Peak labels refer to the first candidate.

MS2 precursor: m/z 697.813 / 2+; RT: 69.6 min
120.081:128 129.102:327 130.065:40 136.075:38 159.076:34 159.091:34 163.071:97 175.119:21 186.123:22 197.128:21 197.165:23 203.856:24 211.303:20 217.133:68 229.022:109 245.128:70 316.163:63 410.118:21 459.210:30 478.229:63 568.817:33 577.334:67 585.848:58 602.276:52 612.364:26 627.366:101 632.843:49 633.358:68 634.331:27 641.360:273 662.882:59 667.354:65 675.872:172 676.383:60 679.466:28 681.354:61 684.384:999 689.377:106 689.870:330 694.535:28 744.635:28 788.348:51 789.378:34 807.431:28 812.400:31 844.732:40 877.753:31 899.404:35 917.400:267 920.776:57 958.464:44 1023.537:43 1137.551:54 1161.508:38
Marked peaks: 163.071 [y2]; 478.229 [y5]; 602.276 [b6]; 788.348 [b7]; 917.400 [b8]; 459.210 [b8 2+]; 1161.508 [b10]; 899.404 [b8-H2O]; 120.081 [immonium F]; 159.091 [immonium W]
Best candidate: KAADDTWEPFASG
Est. probability: 90%
Chemical formula: C62H87N15O22; Cleavages seen: 5 of 12; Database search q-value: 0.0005; Protein's organism: Homo sapiens; Measured neutral mass: 1393.611 Da; Order taken from the database: K1-T6, P9-F10, S12-G13

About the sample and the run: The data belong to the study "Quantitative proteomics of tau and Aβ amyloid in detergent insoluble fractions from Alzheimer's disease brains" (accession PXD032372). The material is from Homo sapiens. Conditions of this sample: material: frontal cortex; clinical group: Alzheimer's disease. Protease: Lys-N. Instrument used: Orbitrap Eclipse. Fragmentation used: HCD.